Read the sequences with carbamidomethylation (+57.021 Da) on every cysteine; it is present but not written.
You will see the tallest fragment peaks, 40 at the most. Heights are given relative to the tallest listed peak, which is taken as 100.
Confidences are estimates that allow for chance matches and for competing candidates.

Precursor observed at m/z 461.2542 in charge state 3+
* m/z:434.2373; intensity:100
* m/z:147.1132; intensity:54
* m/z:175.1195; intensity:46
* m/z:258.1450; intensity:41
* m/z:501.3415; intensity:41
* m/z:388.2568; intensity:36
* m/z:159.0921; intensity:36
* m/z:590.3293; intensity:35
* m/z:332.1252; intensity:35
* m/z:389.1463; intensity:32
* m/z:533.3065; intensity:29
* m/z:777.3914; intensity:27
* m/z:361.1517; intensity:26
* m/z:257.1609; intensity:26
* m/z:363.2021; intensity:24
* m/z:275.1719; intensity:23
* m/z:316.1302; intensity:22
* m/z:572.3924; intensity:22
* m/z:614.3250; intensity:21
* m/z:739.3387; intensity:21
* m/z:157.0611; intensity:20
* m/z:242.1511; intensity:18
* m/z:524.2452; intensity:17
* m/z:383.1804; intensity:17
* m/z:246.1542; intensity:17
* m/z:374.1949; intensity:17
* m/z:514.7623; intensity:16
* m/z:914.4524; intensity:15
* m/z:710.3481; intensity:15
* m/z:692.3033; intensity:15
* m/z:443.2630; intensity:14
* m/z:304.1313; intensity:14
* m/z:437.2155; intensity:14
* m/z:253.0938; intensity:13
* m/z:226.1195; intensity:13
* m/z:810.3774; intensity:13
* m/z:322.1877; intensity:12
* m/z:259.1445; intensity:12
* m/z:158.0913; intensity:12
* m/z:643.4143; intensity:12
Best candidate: LAHDSTNAALLQK, probability 0.99
PTMs: none | Calculated monoisotopic mass: 1380.7361 Da | Mass error: +3.4 ppm | Matched intensity: 31% | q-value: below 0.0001 | Measured neutral mass: 1380.741 Da | Order taken from the database: L1-H3, T6-N7
Explained peaks: 147.1132 = y1, 257.1609 = y2-H2O, 258.1450 = y2-NH3, 275.1719 = y2, 322.1877 = b3, 388.2568 = y3, 437.2155 = b4, 501.3415 = y4, 524.2452 = b5, 643.4143 = y6, 739.3387 = b7, 810.3774 = b8

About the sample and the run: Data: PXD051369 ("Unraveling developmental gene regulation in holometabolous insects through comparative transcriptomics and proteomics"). Biological source: Bombyx mori. The sample: material: whole animal; time: pupa, day 3 post-pupation; stage: pupa. Proteolytic enzyme: trypsin. The spectra come from Orbitrap Exploris 480, and fragmentation was by HCD.